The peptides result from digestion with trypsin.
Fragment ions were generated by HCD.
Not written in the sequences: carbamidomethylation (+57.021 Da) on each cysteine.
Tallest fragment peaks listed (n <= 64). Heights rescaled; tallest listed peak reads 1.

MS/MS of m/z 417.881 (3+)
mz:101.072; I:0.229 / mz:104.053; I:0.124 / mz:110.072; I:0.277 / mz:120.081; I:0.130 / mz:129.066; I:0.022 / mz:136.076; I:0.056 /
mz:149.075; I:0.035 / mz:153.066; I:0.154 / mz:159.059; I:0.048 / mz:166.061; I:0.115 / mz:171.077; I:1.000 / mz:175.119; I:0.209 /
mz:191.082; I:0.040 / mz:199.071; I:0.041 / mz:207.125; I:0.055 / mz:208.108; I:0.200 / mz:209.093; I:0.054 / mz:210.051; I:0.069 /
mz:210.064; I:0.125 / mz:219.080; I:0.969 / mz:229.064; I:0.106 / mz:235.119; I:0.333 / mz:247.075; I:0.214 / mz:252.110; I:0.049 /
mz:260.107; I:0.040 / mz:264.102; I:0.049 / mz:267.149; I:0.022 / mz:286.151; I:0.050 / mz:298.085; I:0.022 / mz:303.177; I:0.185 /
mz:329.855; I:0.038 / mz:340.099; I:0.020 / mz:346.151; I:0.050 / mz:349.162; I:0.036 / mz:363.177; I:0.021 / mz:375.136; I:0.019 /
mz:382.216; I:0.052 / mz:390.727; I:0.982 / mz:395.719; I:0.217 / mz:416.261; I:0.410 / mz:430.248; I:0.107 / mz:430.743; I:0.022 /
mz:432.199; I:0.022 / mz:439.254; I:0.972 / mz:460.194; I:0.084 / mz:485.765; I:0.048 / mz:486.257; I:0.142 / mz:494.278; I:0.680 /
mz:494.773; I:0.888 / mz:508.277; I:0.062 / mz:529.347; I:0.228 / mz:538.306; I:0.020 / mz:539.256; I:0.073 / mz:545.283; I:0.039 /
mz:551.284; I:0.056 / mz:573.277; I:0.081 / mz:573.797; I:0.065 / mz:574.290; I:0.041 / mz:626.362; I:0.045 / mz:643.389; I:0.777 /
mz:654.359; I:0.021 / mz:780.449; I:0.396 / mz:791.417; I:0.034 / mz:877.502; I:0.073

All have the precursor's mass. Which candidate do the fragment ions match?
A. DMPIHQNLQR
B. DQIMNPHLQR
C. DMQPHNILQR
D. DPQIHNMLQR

Option C. b and y ions matched in the spectrum: 5 for A, 4 for B, 12 for C and 4 for D.

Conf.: confident
Marked peaks: y1 (175.12); y2 (303.18); y3 (416.26); y4 (529.35); y5 (643.39); y6 (780.45); y6²⁺ (390.73); y7 (877.50); y7²⁺ (439.25); b2 (247.08); b3 (375.14); b9²⁺ (539.26); y2-NH3 (286.15); y5-NH3 (626.36); y6-NH3²⁺ (382.22); y7-NH3²⁺ (430.74); y8-NH3²⁺ (494.77); b2-H2O (229.06); a2 (219.08); PH-CO internal (207.13); PH internal (235.12); HN internal (252.11); MQ internal (260.11); PHN internal (349.16); QPH internal (363.18); immonium Q (101.07); immonium M (104.05); immonium H (110.07)